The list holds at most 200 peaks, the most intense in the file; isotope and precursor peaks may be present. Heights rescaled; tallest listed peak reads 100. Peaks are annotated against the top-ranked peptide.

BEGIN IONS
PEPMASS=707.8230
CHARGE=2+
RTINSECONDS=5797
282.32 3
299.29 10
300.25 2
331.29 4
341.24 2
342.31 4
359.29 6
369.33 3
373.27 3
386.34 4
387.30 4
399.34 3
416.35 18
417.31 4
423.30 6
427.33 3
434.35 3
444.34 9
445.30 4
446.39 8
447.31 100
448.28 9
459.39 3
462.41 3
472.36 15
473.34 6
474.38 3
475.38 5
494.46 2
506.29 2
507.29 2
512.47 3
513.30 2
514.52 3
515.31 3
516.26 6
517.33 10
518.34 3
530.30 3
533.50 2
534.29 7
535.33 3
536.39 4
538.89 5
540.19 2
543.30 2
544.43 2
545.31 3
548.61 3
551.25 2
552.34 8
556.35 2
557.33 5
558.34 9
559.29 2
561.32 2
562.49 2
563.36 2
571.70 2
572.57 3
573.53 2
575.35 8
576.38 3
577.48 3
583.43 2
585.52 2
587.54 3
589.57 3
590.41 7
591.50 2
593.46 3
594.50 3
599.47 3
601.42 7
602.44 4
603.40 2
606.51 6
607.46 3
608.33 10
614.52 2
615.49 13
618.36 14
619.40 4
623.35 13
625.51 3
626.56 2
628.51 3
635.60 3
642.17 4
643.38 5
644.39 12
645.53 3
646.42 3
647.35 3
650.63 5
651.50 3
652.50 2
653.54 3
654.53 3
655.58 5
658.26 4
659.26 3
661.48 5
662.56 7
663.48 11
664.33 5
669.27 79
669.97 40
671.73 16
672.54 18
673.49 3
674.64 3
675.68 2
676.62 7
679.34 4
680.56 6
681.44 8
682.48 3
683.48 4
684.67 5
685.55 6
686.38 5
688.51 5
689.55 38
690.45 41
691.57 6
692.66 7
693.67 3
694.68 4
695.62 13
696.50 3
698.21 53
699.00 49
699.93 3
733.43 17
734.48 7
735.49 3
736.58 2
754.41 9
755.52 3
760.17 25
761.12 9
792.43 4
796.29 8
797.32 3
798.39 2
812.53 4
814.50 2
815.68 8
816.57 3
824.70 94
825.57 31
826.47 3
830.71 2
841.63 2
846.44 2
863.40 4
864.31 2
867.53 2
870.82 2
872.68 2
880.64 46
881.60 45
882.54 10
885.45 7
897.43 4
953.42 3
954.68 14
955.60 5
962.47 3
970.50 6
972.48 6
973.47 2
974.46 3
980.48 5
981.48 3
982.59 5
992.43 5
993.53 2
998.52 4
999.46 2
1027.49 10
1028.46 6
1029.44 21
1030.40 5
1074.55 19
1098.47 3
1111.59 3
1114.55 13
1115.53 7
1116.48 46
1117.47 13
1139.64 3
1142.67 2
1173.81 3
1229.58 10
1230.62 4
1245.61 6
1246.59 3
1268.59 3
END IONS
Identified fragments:
- 299.29: b(3)+
- 423.30: y(3)+
- 530.30: b(6)+
- 552.34: y(4)+
- 615.49: y(11)++
- 623.35: y(5)+
- 644.39: b(7)-NH3+
- 645.53: b(7)-NH3+ isotope
- 754.41: y(6)+
- 755.52: y(6)+ isotope
- 792.43: b(8)+
- 863.40: b(9)+
- 864.31: b(9)+ isotope
- 992.43: b(10)+
- 993.53: b(10)+ isotope
- 1029.44: y(9)+
- 1030.40: y(9)+ isotope
- 1116.48: y(10)+
- 1117.47: y(10)+ isotope
- 1229.58: y(11)+
- 1230.62: y(11)+ isotope
- 1268.59: b(12)+
Plausible peptides: {"NALSGSMMAEFEK": "99%"}
Formula: C59H95N15O21S2; Calculated monoisotopic mass: 1413.6268 Da; Cleavages seen: 9 of 12; Precursor neutral mass: 1413.631 Da

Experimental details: The origin of the sample is Magallana gigas. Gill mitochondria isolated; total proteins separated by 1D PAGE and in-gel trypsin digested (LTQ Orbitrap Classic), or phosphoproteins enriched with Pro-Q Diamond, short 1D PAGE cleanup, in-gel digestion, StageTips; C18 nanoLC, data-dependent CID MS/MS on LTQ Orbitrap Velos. Recorded for this sample: material: gill mitochondria; extract: phosphoprotein-enriched mitochondrial proteins. Proteolysis was carried out with trypsin. MS/MS fragmentation: CID. Fragment masses are of low resolution, good to about 0.5 m/z.